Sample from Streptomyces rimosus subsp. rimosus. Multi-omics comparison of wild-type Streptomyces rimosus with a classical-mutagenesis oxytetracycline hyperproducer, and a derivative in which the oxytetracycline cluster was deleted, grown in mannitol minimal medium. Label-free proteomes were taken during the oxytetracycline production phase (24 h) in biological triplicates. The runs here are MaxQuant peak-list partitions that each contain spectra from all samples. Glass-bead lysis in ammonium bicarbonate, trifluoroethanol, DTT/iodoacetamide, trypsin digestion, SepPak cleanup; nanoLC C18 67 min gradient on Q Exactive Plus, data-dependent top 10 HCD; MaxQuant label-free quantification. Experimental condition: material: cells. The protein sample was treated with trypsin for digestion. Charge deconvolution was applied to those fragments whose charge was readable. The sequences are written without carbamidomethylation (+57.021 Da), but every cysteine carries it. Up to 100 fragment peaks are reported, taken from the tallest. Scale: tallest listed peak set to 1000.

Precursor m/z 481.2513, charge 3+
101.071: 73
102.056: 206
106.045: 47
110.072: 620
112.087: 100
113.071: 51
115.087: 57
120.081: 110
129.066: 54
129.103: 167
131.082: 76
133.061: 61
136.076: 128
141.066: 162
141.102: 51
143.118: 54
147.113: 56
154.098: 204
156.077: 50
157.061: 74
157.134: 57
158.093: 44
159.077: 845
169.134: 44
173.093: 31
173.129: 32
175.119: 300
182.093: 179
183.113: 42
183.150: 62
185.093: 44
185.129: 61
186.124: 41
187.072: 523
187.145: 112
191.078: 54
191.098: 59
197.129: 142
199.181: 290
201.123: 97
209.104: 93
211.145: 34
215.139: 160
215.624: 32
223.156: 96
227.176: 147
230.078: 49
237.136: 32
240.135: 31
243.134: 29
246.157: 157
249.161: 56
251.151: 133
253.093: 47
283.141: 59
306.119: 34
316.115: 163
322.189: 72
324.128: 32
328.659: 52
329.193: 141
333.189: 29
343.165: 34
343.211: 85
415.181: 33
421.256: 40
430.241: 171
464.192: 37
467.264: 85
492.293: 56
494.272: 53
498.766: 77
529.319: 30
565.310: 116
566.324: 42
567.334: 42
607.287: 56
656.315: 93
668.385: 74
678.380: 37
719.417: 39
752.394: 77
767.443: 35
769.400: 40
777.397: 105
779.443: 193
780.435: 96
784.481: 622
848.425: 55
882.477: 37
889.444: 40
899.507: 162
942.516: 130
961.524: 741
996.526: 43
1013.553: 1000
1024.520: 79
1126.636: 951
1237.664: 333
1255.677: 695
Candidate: DAEINDVTVRPGR
How sure: 0.99
Chemical formula: C59H100N20O22 | Mass error: -0.0 ppm | Intensity explained: 50% | Bonds covered: 8 of 12 | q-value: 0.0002 | Protein: Oxidoreductase (SRIMR7_11770, A0ABY3YYB3) | Taxon: Streptomyces rimosus | Stretches of unproven order: D1-A2, T8-R10, P11-G12
Peaks accounted for: y9 = 1013.553, y10 = 1126.636, a2 = 159.077, y11 = 1255.677, y7 = 784.481, b2 = 187.072, y11-H2O = 1237.664, y1 = 175.119, imm E = 102.056, b3 = 316.115, y8 = 899.507, internal-EI-CO = 215.139, y3 = 329.193, imm R-NH3 = 112.087, internal-VT = 201.123, y6++ = 343.211, y9-NH3++ = 498.766, y6-NH3 = 668.385, internal-ND = 230.078, y1-NH3 = 158.093, y9-NH3 = 996.526, internal-VT-H2O = 183.113, y5-NH3 = 567.334, y8-NH3 = 882.477, internal-VT-CO = 173.129, internal-EI = 243.134